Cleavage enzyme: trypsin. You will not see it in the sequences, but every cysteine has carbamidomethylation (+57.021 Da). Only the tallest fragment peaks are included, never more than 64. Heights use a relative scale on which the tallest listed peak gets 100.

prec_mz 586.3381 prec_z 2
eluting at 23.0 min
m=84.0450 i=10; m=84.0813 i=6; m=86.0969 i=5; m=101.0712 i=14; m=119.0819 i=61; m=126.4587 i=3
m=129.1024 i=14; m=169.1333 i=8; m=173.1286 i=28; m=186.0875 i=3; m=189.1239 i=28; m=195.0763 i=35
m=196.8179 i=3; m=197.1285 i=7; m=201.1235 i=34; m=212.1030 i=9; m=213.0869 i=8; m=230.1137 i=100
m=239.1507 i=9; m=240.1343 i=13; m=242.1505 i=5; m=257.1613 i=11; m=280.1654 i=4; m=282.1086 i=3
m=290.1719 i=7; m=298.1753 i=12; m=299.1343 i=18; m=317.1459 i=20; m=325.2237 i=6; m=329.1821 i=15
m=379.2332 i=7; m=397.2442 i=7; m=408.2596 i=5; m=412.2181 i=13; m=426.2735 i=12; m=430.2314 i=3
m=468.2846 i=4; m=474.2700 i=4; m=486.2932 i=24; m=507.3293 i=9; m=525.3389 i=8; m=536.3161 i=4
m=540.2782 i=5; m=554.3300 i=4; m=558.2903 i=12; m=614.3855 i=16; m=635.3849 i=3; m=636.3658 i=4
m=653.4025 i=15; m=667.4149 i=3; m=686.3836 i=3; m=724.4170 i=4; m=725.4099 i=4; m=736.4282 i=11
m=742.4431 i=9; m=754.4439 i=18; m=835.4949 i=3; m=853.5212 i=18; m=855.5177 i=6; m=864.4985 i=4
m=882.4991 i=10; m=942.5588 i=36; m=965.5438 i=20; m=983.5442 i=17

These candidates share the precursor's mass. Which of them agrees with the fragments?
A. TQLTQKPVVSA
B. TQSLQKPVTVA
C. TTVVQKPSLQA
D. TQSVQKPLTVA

B fits best.

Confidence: high
Ions assigned:
84.05: Q-NH3 immonium
84.08: K-NH3 immonium
86.10: L/I immonium
101.07: Q immonium
169.13: int PV-CO
173.13: int SL-CO
189.12: y2
197.13: int PV
201.12: int SL
212.10: b2-H2O
213.09: b2-NH3
230.11: b2
242.15: int LQ
257.16: int QK
280.17: int PVT-H2O
290.17: y3
298.18: int PVT
299.13: b3-H2O
317.15: b3
325.22: int KPV
329.18: int QSL
397.24: int PVTV
412.22: b4-H2O
426.27: int KPVT
430.23: b4
468.28: y5-H2O
486.29: y5
540.28: b5-H2O
558.29: b5
614.39: y6
686.38: b6
725.41: y7-NH3
742.44: y7
855.52: y8
864.50: b8-H2O
882.50: b8
942.56: y9
965.54: b9-H2O
983.54: b9